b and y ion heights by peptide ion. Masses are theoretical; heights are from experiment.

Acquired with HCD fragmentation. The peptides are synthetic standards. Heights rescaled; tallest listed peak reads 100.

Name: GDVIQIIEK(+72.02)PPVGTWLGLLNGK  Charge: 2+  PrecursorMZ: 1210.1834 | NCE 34
(1351.773,100) <y13>
(272.124,19) <b3>
(385.208,18) <b4>
(513.267,17) <b5>
(318.177,16) <y3>
(1058.599,12) <y10>
(1551.889,12) <y14>
(626.351,12) <b6>
(601.367,11) <y6>
(431.261,11) <y4>
(147.113,9) <y1>
(714.451,8) <y7>
(1254.720,8) <y12>
(900.530,8) <y8>
(868.477,8) <b8>

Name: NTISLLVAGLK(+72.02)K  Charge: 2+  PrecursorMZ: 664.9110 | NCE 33
(1000.640,100) <y9>
(588.372,66) <y5>
(687.440,56) <y6>
(216.098,56) <b2>
(800.524,53) <y7>
(517.334,50) <y4>
(347.229,48) <y2>
(1113.724,36) <y10>
(913.608,27) <y8>
(329.182,18) <b3>
(147.113,11) <y1>
(416.214,10) <b4>
(460.313,8) <y3>
(642.382,4) <b6>
(529.298,4) <b5>

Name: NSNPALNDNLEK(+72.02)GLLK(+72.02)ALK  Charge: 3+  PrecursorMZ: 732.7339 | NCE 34
(814.540,100) <y7>
(1014.656,64) <y8>
(202.082,51) <b2>
(1143.698,37) <y9>
(531.350,36) <y4>
(331.234,32) <y3>
(644.434,30) <y5>
(147.113,28) <y1>
(316.125,18) <b3>
(260.197,17) <y2>
(597.299,15) <b6>
(757.518,12) <y6>
(484.215,10) <b5>
(1256.782,9) <y10>
(940.412,9) <b9>
(507.832,9) <y8(2+)>
(826.369,7) <b8>
(413.178,6) <b4>
(711.342,6) <b7>
(1053.496,6) <b10>
(941.038,5) <y16(2+)>
(1370.825,4) <y11>
(1485.852,3) <y12>

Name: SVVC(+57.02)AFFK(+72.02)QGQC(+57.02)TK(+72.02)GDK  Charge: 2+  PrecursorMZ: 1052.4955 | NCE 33
(187.108,100) <b2>
(519.277,74) <y4>
(620.325,73) <y5>
(319.161,52) <y3>
(286.176,44) <b3>
(965.436,32) <y8>
(262.140,25) <y2>
(147.113,16) <y1>

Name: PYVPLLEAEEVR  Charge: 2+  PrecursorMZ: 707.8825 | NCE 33
(1055.573,100) <y9>
(261.123,67) <b2>
(845.436,11) <y7>
(360.192,11) <b3>
(1154.642,11) <y10>
(732.352,7) <y6>
(958.520,6) <y8>
(603.310,6) <y5>
(528.290,5) <y9(2+)>
(274.187,4) <y2>
(175.119,4) <y1>
(1317.705,4) <y11>
(403.230,2) <y3>
(577.824,1) <y10(2+)>
(532.273,1) <y4>
(457.245,1) <b4>
(570.329,1) <b5>
(683.413,1) <b6>

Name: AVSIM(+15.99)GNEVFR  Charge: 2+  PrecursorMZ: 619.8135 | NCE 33
(721.363,100) <y6>
(868.398,90) <y7>
(1068.514,48) <y9>
(171.113,37) <b2>
(258.145,28) <b3>
(981.482,23) <y8>
(175.119,20) <y1>
(550.298,16) <y4>
(434.703,15) <y7(2+)>
(322.187,13) <y2>
(421.256,11) <y3>
(491.245,8) <y8(2+)>
(664.341,8) <y5>
(371.229,4) <b4>
(1167.583,1) <y10>

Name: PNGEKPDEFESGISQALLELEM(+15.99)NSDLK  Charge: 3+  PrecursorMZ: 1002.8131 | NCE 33
(1207.588,100) <y10>
(1094.503,92) <y9>
(965.461,74) <y8>
(852.377,53) <y7>
(1320.672,50) <y11>
(723.334,49) <y6>
(1287.549,44) <b12>
(843.884,44) <b16(2+)>
(576.299,44) <y5>
(644.278,43) <b12(2+)>
(398.167,43) <b4>
(526.262,41) <b5>
(867.384,37) <b8>
(1400.633,34) <b13>
(147.113,31) <y1>
(260.197,30) <y2>
(1143.495,29) <b10>
(1391.709,27) <y12>
(212.103,27) <b2>
(1014.453,26) <b9>
(808.365,25) <b15(2+)>
(312.161,22) <b6(2+)>
(744.336,19) <b14(2+)>
(1230.527,17) <b11>
(900.426,17) <b17(2+)>
(375.224,16) <y3>
(615.767,15) <b11(2+)>
(700.820,14) <b13(2+)>
(1487.665,14) <b14>
(1519.767,14) <y13>
(738.342,14) <b7>
(1606.799,13) <y14>
(462.256,13) <y4>
(269.124,10) <b3>
(1686.761,7) <b16>
(483.234,5) <y8(2+)>